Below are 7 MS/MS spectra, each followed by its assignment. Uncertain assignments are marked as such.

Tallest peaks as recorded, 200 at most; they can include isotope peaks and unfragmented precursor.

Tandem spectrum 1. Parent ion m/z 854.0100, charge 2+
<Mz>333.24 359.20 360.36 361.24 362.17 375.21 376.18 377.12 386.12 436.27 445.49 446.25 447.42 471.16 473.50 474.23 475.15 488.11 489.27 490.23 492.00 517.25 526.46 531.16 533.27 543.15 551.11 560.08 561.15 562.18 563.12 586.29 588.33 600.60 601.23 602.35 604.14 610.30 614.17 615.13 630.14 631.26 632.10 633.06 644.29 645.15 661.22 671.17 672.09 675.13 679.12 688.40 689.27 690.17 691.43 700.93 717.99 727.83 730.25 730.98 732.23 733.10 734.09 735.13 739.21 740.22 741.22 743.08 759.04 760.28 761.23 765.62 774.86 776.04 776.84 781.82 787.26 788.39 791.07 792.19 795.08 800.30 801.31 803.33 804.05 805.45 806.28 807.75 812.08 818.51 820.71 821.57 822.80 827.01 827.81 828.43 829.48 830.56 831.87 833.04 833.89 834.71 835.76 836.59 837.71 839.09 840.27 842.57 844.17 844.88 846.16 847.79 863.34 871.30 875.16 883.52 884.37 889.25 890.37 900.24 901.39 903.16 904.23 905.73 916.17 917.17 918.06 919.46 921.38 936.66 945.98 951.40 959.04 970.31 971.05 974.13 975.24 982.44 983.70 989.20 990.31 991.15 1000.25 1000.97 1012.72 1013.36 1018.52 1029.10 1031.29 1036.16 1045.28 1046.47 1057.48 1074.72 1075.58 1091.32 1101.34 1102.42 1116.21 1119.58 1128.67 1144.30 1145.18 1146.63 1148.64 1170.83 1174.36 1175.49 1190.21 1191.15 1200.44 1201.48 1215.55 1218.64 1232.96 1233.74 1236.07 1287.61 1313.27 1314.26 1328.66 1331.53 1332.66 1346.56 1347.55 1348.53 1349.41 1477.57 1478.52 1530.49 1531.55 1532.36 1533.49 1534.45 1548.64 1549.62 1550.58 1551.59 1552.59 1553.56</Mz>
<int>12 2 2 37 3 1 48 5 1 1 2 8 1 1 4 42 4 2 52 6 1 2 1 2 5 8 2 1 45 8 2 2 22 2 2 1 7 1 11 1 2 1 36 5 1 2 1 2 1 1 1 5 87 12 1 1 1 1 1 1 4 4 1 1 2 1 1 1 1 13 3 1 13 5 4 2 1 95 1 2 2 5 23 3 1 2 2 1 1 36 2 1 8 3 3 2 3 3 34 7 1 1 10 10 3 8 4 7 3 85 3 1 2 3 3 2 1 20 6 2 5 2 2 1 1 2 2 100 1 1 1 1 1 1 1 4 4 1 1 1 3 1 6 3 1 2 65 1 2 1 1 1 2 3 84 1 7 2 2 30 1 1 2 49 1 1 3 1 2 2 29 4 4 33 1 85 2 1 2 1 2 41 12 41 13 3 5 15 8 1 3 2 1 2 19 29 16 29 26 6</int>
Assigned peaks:
* 376.18 = y(1) +K[TMT6plex]
* 489.27 = y(2) +L
* 588.33 = y(3) +V
* 818.51 = y(5) +ET
* 919.46 = y(6) +T
* 1018.52 = y(7) +V
* 1075.58 = y(8) +G
* 1146.63 = y(9) +A
* 1233.74 = y(10) +S
* 1346.56 = y(11) +L
* 361.24 = b(1) +[TMT6plex]-M
* 474.23 = b(2) +L
* 561.15 = b(3) +S
* 632.10 = b(4) +A
* 788.39 = b(6) +GV
* 889.25 = b(7) +T
* 1119.58 = b(9) +ET
* 1218.64 = b(10) +V
* 1331.53 = b(11) +L
* 801.31 = y(5)-17
* 901.39 = y(6)-18
* 1057.48 = y(8)-18
* 1215.55 = y(10)-18
* 1328.66 = y(11)-18
* 543.15 = b(3)-18
* 614.17 = b(4)-18
* 1200.44 = b(10)-18
* 333.24 = a(1)
* 446.25 = a(2)
* 533.27 = a(3)
* 689.27 = b(5) or y(4)
* 844.88 = prec-18^2+
* 362.17 = b(1) iso1
* 377.12 = y(1) iso1
* 475.15 = b(2) iso1
* 490.23 = y(2) iso1
* 562.18 = b(3) iso1
* 615.13 = b(4)-18 iso1
* 633.06 = b(4) iso1
* 890.37 = b(7) iso1
* 1201.48 = b(10)-18 iso1
* 1332.66 = b(11) iso1
* 1347.55 = y(11) iso1
Peptide: [TMT6plex]-MLSAGVTETVLK[TMT6plex] (prob. 0.99)

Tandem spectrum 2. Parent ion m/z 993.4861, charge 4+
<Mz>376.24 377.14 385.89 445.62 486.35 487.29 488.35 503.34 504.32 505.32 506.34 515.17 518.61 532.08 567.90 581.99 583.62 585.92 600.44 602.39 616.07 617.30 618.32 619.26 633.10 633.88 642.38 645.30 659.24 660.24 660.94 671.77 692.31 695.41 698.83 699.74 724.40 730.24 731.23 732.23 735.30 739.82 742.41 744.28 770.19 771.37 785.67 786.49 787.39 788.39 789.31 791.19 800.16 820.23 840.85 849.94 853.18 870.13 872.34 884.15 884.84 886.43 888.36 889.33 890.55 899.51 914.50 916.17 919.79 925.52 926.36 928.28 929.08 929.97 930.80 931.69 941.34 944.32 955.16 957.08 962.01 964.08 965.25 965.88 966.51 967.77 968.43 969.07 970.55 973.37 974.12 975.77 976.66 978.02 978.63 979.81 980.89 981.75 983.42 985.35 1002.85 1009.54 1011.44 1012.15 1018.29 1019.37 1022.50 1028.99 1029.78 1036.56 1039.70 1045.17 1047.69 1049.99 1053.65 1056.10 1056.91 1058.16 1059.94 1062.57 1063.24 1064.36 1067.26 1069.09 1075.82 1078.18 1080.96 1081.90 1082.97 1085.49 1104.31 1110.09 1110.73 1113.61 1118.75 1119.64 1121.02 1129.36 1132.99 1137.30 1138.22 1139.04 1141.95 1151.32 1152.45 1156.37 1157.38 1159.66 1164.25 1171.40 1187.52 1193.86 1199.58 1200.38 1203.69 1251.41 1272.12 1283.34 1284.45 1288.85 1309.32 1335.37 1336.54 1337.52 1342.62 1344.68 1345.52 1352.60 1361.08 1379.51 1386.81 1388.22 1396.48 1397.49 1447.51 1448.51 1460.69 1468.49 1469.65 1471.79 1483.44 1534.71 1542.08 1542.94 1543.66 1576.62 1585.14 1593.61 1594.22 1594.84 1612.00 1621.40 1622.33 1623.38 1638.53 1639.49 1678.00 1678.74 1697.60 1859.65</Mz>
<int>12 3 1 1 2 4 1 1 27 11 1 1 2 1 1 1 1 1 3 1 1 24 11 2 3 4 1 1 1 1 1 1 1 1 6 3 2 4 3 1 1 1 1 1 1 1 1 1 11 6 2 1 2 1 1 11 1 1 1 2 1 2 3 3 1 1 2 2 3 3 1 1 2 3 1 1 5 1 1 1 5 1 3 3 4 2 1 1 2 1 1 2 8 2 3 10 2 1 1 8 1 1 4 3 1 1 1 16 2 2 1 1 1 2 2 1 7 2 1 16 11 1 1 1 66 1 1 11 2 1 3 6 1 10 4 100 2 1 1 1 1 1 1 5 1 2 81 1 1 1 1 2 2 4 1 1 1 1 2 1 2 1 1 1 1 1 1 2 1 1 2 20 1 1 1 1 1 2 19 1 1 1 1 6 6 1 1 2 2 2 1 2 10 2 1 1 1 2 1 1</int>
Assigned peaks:
* 376.24 = y(1) +K[TMT6plex]
* 504.32 = y(2) +Q
* 617.30 = y(3) +L
* 787.39 = y(5) +GI
* 888.36 = y(6) +T
* 486.35 = y(2)-18
* 487.29 = y(2)-17
* 377.14 = y(1) iso1
* 488.35 = y(2)-17 iso1
* 505.32 = y(2) iso1
* 618.32 = y(3) iso1
* 788.39 = y(5) iso1
Peptide: [TMT6plex]-DGEGAC[Carbamidomethyl]YTSLISDVC[Carbamidomethyl]YPPREDSAYFTGILQK[TMT6plex] (prob. 0.90)

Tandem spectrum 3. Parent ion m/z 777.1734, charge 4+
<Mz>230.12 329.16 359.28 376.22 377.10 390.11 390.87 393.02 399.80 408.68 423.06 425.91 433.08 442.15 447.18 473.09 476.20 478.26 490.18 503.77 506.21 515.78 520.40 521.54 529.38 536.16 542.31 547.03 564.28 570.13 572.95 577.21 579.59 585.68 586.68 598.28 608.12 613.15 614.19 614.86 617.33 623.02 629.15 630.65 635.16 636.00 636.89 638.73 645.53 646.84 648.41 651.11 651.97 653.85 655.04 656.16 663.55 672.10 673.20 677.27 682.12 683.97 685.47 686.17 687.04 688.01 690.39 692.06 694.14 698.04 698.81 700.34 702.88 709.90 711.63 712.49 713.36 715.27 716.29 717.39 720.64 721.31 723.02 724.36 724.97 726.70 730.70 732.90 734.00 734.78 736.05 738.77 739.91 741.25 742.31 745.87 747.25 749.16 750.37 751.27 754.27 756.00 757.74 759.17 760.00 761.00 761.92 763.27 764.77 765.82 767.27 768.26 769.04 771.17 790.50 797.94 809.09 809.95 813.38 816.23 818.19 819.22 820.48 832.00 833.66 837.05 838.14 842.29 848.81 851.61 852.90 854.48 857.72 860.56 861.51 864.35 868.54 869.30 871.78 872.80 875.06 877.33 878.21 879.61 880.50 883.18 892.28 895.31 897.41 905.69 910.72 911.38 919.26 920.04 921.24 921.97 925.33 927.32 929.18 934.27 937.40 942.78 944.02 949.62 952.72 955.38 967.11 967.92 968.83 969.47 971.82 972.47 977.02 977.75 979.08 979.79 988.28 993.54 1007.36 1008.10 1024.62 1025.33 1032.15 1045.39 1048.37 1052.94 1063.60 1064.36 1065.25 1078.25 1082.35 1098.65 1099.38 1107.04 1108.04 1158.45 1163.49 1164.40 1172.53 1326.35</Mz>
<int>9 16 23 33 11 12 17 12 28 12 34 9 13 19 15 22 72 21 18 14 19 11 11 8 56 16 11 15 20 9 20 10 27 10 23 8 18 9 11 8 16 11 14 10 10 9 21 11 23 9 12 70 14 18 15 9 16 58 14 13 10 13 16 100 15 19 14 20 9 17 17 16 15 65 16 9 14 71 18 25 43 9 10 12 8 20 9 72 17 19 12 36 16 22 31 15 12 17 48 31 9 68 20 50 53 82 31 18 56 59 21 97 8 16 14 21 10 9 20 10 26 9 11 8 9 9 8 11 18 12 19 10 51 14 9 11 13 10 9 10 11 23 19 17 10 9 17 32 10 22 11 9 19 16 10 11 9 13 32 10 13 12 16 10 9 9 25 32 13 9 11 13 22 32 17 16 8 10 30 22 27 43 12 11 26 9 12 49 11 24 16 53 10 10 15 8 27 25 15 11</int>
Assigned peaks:
* 423.06 = y(3) +TM[Oxidation]R
* 536.16 = y(4) +I
* 651.11 = y(5) +D
* 892.28 = y(7) +LQ
* 967.92 = y(14)^2+
* 1025.33 = y(15)^2+ +D
* 715.27 = b(5)
* 1172.53 = b(9)
* 1007.36 = b(14)^2+
* 1064.36 = b(15)^2+ +L
* 529.38 = b(3) or b(8)^2+
* 651.97 = y(5) iso1
* 716.29 = b(5) iso1
Peptide: [TMT6plex]-LSVSVTQLDPK[TMT6plex]EEELSLQDITM[Oxidation]R (prob. 0.99)

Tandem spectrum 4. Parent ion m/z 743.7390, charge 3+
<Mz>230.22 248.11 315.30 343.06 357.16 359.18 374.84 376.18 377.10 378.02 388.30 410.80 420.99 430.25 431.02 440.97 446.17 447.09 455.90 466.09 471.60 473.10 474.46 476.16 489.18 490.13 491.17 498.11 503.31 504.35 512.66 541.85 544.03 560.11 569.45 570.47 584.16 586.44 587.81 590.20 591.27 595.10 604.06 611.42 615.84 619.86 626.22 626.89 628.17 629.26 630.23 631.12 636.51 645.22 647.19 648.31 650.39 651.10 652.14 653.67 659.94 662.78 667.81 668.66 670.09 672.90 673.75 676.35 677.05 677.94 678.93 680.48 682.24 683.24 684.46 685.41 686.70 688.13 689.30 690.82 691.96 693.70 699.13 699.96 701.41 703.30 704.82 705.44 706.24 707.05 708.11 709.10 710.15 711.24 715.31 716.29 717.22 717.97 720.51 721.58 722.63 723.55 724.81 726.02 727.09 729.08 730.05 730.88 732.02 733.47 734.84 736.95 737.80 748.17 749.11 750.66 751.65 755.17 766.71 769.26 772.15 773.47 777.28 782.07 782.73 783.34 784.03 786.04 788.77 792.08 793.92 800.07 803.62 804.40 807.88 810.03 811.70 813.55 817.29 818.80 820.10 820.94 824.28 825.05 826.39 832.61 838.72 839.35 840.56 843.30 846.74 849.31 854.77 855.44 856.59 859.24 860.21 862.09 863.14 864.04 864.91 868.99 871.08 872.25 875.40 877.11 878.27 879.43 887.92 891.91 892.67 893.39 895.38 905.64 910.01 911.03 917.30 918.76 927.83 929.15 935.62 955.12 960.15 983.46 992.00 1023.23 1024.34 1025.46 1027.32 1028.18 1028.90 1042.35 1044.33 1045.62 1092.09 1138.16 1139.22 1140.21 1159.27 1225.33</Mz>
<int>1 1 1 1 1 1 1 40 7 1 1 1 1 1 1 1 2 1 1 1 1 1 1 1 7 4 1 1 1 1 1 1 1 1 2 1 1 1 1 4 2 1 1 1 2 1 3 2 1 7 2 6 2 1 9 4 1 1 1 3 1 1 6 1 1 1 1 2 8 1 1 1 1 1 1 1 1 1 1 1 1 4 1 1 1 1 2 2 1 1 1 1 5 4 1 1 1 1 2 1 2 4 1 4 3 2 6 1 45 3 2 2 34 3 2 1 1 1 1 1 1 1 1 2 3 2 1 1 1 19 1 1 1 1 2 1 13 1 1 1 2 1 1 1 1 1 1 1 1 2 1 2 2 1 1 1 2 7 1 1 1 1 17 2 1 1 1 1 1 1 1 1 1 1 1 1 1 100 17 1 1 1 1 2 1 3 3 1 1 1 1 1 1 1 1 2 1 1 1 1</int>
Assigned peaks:
* 376.18 = y(1) +K[TMT6plex]
* 489.18 = y(2) +L
* 590.20 = y(3) +T
* 647.19 = y(4) +G
* 748.17 = y(5) +T
* 726.02 = b(4)
* 1023.23 = b(7) +IAI
* 626.22 = b(9)^2+ +DL
* 677.05 = b(10)^2+ +T
* 792.08 = b(12)^2+ +ET
* 871.08 = b(14)^2+ +GT
* 927.83 = b(15)^2+ +L
* 629.26 = y(4)-18
* 667.81 = b(10)-18^2+
* 732.02 = b(11)-18^2+
* 782.73 = b(12)-18^2+
* 918.76 = b(15)-18^2+
* 811.70 = b(13)-18^2+ or b(13)-17^2+
* 737.80 = prec-18^3+
* 377.10 = y(1) iso1
* 591.27 = y(3) iso1
* 630.23 = y(4)-18 iso1
* 648.31 = y(4) iso1
* 1024.34 = b(7) iso1
Peptide: [TMT6plex]-SLS[Phospho]EIAIDLTETGTLK[TMT6plex] (prob. 0.75); alternatively [TMT6plex]-S[Phospho]LSEIAIDLTETGTLK[TMT6plex] (prob. 0.25)

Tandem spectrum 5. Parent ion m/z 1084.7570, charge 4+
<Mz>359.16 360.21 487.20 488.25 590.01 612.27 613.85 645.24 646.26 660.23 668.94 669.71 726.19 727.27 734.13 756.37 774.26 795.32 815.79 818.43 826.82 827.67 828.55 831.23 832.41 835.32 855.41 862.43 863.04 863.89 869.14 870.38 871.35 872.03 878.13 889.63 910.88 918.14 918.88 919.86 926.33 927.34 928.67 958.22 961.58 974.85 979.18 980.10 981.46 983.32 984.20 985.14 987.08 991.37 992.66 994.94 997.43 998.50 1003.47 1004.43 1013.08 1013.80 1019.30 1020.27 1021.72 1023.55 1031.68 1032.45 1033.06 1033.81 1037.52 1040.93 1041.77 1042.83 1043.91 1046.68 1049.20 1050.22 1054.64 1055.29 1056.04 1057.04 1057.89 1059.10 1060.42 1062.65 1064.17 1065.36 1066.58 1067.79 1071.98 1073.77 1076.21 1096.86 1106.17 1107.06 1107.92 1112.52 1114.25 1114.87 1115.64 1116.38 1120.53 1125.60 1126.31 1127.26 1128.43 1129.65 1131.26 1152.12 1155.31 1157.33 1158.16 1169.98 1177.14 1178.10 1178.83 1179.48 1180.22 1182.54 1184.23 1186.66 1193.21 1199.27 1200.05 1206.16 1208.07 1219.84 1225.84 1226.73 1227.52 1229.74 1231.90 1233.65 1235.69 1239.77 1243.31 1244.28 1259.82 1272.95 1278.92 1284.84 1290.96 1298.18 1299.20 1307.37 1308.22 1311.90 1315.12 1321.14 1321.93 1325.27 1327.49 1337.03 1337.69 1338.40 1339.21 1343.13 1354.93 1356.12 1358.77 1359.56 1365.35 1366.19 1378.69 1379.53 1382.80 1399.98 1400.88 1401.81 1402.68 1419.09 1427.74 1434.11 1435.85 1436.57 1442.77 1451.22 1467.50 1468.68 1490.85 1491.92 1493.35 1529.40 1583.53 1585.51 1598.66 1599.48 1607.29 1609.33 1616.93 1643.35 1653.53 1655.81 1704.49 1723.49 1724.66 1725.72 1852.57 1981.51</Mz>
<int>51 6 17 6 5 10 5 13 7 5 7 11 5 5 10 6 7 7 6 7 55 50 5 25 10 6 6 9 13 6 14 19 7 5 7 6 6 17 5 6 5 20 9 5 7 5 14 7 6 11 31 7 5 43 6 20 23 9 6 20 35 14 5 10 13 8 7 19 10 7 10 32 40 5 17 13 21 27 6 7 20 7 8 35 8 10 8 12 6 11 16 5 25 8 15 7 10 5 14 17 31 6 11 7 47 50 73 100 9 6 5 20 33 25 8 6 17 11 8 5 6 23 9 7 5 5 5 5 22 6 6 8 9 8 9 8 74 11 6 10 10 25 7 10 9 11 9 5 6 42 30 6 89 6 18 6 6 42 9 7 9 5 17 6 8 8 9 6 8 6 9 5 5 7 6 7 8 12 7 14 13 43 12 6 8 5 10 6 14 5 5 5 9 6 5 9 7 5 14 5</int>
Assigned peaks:
* 359.16 = y(3) +PSR
* 487.20 = y(4) +Q
* 645.24 = y(6) +GT
* 774.26 = y(7) +E
* 831.23 = y(8) +G
* 1019.30 = y(10) +TS
* 1436.57 = y(15)
* 1852.57 = y(19)
* 927.34 = y(19)^2+
* 984.20 = y(20)^2+ +N
* 1040.93 = y(22)^2+ +GG
* 1114.87 = y(23)^2+ +F
* 1178.83 = y(24)^2+ +Q
* 1243.31 = y(25)^2+ +E
* 1307.37 = y(26)^2+ +Q
* 1491.92 = y(30)^2+
* 869.14 = b(5)
* 997.43 = b(6) +Q
* 1126.31 = b(7) +E
* 1467.50 = b(10) +PML
* 826.82 = b(12)^2+ +NA
* 1128.43 = b(17)^2+
* 918.14 = y(9) or y(19)-18^2+
* 360.21 = y(3) iso1
* 488.25 = y(4) iso1
* 646.26 = y(6) iso1
* 832.41 = y(8) iso1
* 998.50 = b(6) iso1
Peptide: [TMT6plex]-M[Oxidation]YTDIQEPMLNAAQEQFGGNPFATVGSSSTSGEGTQPSR (prob. 0.98)

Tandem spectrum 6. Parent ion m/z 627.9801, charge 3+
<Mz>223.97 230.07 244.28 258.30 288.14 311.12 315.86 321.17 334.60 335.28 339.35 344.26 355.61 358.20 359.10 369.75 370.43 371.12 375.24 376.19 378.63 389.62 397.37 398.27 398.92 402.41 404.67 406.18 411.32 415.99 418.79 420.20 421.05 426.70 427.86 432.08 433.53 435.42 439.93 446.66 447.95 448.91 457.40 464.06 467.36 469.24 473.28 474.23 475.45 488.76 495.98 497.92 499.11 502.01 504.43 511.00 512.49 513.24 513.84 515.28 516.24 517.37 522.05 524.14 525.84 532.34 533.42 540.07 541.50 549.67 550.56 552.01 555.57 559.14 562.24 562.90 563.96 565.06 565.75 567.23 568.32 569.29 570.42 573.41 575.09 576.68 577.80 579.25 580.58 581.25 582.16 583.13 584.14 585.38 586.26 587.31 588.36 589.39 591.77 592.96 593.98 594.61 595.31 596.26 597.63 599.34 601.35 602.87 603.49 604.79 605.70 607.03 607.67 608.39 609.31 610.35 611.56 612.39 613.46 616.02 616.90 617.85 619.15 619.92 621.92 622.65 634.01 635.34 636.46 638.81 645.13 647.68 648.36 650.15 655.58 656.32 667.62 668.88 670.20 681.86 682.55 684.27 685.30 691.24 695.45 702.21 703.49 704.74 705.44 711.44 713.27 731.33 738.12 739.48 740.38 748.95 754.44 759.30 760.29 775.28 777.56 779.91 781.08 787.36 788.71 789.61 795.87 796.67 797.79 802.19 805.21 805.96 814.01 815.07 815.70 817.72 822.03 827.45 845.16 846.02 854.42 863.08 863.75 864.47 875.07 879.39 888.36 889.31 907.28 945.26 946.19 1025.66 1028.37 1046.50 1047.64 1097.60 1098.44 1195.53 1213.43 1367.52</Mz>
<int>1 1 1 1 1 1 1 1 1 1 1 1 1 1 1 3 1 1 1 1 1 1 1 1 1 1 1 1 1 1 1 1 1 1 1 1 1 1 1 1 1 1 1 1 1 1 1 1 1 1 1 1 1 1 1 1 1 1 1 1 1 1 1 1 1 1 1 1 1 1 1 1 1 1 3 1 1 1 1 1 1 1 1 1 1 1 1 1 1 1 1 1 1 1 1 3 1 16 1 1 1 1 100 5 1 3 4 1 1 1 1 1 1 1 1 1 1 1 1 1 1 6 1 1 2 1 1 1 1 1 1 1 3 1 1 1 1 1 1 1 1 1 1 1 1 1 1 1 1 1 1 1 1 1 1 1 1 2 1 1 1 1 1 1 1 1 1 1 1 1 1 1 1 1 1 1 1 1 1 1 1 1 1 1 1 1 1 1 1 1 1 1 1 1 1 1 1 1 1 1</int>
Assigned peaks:
* 587.31 = y(5)
* 562.24 = b(8)^2+
* 648.36 = b(10)^2+ +GD
* 369.75 = b(5)-98^2+
* 599.34 = b(10)-98^2+
* 595.31 = prec-98^3+
* 588.36 = y(5) iso1
Peptide: [TMT6plex]-ERPGS[Phospho]TGEGDLVSLR (prob. 0.60)

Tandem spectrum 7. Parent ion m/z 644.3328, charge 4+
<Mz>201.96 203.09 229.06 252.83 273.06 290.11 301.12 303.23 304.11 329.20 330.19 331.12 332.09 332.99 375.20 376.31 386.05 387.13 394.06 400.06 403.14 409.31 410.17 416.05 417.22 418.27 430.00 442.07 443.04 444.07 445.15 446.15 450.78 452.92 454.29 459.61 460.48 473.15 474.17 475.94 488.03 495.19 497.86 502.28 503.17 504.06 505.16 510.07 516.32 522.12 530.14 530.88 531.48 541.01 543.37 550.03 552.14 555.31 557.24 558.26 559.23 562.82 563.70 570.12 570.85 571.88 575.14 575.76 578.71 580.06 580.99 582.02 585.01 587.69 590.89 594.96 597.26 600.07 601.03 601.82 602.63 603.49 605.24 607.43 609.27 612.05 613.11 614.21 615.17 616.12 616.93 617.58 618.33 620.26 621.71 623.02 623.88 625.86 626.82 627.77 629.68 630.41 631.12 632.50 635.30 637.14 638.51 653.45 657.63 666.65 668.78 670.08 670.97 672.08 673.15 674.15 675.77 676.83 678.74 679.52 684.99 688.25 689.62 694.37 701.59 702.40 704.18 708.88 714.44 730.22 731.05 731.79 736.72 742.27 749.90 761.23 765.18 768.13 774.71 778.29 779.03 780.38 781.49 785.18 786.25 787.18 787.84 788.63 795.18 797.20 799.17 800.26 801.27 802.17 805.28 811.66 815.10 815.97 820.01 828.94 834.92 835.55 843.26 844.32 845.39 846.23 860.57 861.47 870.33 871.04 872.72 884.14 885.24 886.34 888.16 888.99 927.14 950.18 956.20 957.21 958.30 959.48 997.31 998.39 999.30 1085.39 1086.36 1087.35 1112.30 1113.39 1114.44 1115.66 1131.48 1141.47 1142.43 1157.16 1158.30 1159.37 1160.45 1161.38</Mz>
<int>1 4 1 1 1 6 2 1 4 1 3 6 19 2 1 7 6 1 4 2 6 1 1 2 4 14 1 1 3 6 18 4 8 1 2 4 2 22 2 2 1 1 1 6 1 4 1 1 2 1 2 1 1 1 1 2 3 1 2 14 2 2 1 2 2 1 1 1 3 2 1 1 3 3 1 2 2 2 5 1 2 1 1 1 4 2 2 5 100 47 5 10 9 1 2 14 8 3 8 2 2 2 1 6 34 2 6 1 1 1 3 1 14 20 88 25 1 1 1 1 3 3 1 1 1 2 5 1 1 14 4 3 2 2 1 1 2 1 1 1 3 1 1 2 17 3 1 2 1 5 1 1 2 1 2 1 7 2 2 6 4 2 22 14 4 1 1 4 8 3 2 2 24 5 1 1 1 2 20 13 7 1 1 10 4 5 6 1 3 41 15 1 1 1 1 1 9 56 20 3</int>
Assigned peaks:
* 376.31 = y(1) +K[TMT6plex]
* 418.27 = y(5)^2+
* 635.30 = y(9)^2+
* 670.97 = y(10)^2+ +A
* 828.94 = y(13)^2+ +GQM
* 885.24 = y(14)^2+ +L
* 805.28 = b(6)
Peptide: [TMT6plex]-AAAC[Carbamidomethyl]TTLGQMATDFAPSFQK[TMT6plex] (prob. 0.90)

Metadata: Species: Mus musculus. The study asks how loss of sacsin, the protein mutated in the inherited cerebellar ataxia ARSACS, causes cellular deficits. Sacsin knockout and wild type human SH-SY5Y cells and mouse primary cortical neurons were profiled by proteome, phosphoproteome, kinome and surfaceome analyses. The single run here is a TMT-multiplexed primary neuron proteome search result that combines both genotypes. Proteins were proteolysed with trypsin. How were the ions fragmented? By CID. Expect fragment mass errors of up to 0.5 m/z.